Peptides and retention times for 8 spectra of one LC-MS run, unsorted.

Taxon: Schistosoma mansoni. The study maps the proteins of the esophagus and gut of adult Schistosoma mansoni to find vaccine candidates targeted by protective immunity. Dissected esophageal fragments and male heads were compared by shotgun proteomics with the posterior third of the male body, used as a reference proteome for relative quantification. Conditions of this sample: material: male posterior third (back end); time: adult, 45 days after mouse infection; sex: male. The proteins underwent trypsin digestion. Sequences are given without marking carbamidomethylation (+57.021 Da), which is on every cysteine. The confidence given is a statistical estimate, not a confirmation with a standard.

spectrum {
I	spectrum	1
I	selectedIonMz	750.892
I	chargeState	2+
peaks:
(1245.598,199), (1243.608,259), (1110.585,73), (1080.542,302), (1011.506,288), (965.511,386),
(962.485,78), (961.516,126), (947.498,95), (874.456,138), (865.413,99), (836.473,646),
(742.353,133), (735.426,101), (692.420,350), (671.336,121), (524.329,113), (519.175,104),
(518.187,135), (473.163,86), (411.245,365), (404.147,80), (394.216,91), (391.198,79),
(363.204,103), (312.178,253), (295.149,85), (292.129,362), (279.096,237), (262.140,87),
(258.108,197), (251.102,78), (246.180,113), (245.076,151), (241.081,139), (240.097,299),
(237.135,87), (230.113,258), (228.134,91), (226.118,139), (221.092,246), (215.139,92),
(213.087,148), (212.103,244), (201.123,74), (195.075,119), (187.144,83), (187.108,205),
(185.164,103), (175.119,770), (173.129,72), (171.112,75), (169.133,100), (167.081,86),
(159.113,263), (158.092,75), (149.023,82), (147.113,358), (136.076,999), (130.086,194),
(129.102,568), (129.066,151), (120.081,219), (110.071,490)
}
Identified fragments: 147.113 y1 +K, 246.180 y2 +V, 874.456 y8, 1011.506 y9 +H, 1110.585 y10 +V, 221.092 b2 +YG, 292.129 b3 +A, 391.198 b4 +V, 129.102 y1-H2O, 130.086 y1-NH3, 363.204 a4, 228.134 internal GAV, 110.071 H immonium, 136.076 Y immonium
Potential peptides:
1. YGAVVHNDQTGLVK | 99%
Likely co-fragmented peptide: QEYDESGPAIVHR (2+), giving 175.119 y1, 258.108 b2, 312.178 y2, 411.245 y3, 524.329 y4, 692.420 y6, 836.473 y8, 965.511 y9, 1080.542 y10, 1243.608 y11
RT: 41.7 min

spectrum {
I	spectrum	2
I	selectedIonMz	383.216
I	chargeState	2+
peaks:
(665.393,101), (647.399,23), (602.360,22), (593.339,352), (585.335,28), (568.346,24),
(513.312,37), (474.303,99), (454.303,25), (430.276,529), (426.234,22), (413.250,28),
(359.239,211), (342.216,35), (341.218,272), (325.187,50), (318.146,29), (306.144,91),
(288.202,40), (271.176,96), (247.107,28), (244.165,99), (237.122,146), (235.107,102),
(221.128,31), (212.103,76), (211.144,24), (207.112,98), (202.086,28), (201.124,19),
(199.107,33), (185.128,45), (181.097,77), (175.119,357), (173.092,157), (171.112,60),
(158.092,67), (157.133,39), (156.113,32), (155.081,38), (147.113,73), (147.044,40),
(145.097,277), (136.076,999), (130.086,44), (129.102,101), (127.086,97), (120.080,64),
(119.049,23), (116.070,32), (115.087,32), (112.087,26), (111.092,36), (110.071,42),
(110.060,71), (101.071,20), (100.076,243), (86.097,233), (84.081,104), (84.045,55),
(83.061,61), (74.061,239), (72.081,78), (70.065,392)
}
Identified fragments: 175.119 y1 +R, 288.202 y2 +I, 359.239 y3 +A, 430.276 y4 +A, 593.339 y5 +Y, 173.092 b2 +AT, 158.092 y1-NH3, 271.176 y2-NH3, 342.216 y3-NH3, 413.250 y4-NH3, 155.081 b2-H2O, 318.146 b3-H2O, 145.097 a2, 157.133 internal AI-CO, 185.128 internal AI, 207.112 internal YA-CO, 235.107 internal YA, 306.144 internal YAA, 74.061 T immonium, 86.097 L/I immonium, 112.087 R-NH3 immonium, 136.076 Y immonium
Potential peptides:
1. ATYAAIR | 99%
Likely co-fragmented peptide: TPNLPPK (2+), giving 147.113 y1, 199.107 b2, 244.165 y2, 341.218 y3, 426.234 b4, 454.303 y4, 568.346 y5, 665.393 y6
RT: 21.9 min

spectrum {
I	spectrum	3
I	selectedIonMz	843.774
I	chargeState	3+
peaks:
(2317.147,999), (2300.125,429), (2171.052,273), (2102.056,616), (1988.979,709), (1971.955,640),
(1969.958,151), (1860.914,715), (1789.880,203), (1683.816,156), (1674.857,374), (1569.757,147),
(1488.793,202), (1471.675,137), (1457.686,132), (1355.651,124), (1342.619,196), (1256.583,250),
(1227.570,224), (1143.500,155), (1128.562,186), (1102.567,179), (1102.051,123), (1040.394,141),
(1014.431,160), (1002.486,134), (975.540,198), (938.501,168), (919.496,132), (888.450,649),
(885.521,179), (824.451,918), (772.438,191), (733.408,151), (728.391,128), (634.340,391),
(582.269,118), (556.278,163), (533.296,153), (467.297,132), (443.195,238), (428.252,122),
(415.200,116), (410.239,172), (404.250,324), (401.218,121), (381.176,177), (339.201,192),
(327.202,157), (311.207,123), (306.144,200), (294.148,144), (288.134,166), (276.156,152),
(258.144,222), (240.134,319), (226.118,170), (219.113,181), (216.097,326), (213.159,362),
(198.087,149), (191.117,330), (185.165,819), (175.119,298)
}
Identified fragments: 276.156 y2 +EK, 404.250 y3 +K, 533.296 y4 +E, 634.340 y5 +T, 733.408 y6 +V, 975.540 y8 +EL, 1488.793 y12, 1674.857 y14 +AD, 1789.880 y15 +D, 1860.914 y16 +A, 1988.979 y17 +Q, 2102.056 y18 +L, 1102.051 y19^2 +T, 2317.147 y20 +N, 213.159 b2 +LV, 327.202 b3 +N, 428.252 b4 +T, 1683.816 b15, 258.144 y2-H2O, 1971.955 y17-NH3, 2300.125 y20-NH3, 410.239 b4-H2O, 185.165 a2, 198.087 internal NT-H2O, 216.097 internal NT
Potential peptides:
1. LVNTLQADADRLEDELVTEKEK | 99%
RT: 133.6 min

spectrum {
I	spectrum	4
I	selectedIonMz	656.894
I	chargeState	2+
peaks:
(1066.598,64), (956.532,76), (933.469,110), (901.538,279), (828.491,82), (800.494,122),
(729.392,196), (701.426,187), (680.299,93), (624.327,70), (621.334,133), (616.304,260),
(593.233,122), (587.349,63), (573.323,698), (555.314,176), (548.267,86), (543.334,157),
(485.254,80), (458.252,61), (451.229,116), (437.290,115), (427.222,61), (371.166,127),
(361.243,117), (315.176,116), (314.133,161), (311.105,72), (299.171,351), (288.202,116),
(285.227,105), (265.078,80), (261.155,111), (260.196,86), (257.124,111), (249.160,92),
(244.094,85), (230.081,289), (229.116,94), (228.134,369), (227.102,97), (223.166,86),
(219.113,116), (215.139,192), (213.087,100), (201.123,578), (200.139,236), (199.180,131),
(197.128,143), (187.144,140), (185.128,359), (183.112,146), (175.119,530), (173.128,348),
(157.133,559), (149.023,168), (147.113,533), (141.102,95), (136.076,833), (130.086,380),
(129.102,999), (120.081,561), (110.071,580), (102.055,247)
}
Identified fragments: 147.113 y1 +K, 260.196 y2 +L, 361.243 y3 +T, 573.323 y5 +PD, 701.426 y6 +K, 800.494 y7 +V, 901.538 y8 +T, 185.128 b2 +AL, 299.171 b3 +N, 129.102 y1-H2O, 130.086 y1-NH3, 555.314 y5-H2O, 157.133 a2, 314.133 internal PDT, 427.222 internal PDTL
Potential peptides:
1. ALNLTVKPDTLK | 99%
RT: 67.0 min

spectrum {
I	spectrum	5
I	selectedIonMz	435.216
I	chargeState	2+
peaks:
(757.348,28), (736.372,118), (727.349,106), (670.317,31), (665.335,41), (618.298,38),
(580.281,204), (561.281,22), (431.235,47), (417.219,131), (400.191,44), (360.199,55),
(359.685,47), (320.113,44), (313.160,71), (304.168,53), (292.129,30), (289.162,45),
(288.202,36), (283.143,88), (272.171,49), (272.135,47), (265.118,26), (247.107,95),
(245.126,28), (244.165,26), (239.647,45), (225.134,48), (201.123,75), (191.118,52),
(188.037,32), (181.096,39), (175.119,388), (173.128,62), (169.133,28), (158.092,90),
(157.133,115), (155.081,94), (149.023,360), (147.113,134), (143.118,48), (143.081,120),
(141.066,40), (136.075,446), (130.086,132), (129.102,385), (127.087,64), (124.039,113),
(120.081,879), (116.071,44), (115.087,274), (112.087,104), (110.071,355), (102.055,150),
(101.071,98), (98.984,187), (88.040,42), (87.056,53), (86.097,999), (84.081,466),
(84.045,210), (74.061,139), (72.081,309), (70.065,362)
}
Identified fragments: 175.119 y1 +R, 289.162 y2 +N, 417.219 y3 +Q, 580.281 y4 +Y, 727.349 y5 +F, 143.081 b2 +AA, 158.092 y1-NH3, 400.191 y3-NH3, 115.087 a2, 84.045 Q-NH3 immonium, 87.056 N immonium, 101.071 Q immonium, 112.087 R-NH3 immonium, 120.081 F immonium, 136.075 Y immonium
Potential peptides:
1. AAFYQNR | 99%
RT: 22.5 min

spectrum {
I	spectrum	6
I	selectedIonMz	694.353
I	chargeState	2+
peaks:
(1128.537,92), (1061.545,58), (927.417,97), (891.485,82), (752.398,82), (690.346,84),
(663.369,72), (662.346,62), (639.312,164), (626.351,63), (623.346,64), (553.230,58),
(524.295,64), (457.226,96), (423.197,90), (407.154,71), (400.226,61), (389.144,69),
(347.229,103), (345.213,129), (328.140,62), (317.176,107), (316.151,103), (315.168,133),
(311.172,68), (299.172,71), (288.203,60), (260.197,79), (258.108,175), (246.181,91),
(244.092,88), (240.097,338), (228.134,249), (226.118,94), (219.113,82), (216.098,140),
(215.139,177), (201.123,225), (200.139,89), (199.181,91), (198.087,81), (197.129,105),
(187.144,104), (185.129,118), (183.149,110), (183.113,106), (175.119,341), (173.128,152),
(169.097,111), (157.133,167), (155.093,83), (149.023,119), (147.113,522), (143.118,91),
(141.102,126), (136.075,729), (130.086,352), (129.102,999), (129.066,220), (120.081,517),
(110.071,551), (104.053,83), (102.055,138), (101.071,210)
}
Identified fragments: 147.113 y1 +K, 260.197 y2 +L, 347.229 y3 +S, 623.346 y5 +FE, 129.102 y1-H2O, 130.086 y1-NH3, 407.154 internal DQY, 101.071 Q immonium, 102.055 E immonium, 104.053 M immonium, 120.081 F immonium, 136.075 Y immonium
Potential peptides:
1. KMDQYVFESLK | 99%
RT: 84.3 min

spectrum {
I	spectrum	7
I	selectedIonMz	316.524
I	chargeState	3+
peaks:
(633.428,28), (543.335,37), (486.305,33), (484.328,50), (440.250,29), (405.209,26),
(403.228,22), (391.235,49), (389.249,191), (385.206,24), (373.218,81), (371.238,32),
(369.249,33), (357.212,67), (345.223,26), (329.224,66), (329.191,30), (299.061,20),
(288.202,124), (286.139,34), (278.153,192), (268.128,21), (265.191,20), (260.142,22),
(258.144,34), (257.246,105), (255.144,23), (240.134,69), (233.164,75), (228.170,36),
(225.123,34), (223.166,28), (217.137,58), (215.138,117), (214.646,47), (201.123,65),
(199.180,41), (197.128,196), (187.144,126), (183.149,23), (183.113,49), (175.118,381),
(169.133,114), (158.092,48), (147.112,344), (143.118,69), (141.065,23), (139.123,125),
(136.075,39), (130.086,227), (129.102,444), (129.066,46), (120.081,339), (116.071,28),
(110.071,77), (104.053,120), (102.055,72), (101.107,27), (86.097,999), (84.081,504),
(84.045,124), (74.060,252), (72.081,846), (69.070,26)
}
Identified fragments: 147.112 y1 +K, 74.060 y1^2, 278.153 y2 +M, 391.235 y3 +L, 228.170 b2 +VK, 357.212 b3 +E, 129.102 y1-H2O, 130.086 y1-NH3, 260.142 y2-H2O, 183.113 internal VT-H2O, 187.144 internal TL-CO, 197.128 internal TL-H2O, 201.123 internal VT, 215.138 internal TL, 240.134 internal KE-H2O, 258.144 internal KE, 72.081 V immonium, 84.045 E-H2O immonium, 84.081 K-NH3 immonium, 86.097 L/I immonium, 101.107 K immonium, 102.055 E immonium, 104.053 M immonium
Potential peptides:
1. VKEVTLMK | 98%
RT: 23.6 min

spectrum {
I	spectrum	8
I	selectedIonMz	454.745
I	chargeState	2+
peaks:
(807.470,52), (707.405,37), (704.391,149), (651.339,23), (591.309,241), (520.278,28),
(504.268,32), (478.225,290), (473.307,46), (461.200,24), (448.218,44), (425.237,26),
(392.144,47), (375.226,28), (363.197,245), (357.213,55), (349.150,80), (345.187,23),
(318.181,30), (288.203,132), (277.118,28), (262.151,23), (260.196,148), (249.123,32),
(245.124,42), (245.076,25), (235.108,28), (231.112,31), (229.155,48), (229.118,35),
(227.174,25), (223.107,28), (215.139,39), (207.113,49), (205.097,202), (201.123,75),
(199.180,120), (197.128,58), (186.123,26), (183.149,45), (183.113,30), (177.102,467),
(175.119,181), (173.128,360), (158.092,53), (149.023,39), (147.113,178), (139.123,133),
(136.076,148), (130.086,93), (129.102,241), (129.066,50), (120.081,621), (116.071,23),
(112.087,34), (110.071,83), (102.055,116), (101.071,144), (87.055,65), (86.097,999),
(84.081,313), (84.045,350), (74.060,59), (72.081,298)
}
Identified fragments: 175.119 y1 +R, 262.151 y2 +S, 363.197 y3 +T, 478.225 y4 +D, 591.309 y5 +I, 704.391 y6 +L, 205.097 b2 +GF, 318.181 b3 +L, 158.092 y1-NH3, 245.124 y2-NH3, 345.187 y3-H2O, 461.200 y4-NH3, 177.102 a2, 199.180 internal LI-CO, 201.123 internal ID-CO, 227.174 internal LI, 229.118 internal ID, 74.060 T immonium, 86.097 L/I immonium, 112.087 R-NH3 immonium, 120.081 F immonium
Potential peptides:
1. GFLIDTSR | 99%
Likely co-fragmented peptide: KVEVQEFEDIK (3+), giving 147.113 y1, 260.196 y2, 357.213 b3, 375.226 y3, 504.268 y4, 651.339 y5
RT: 66.0 min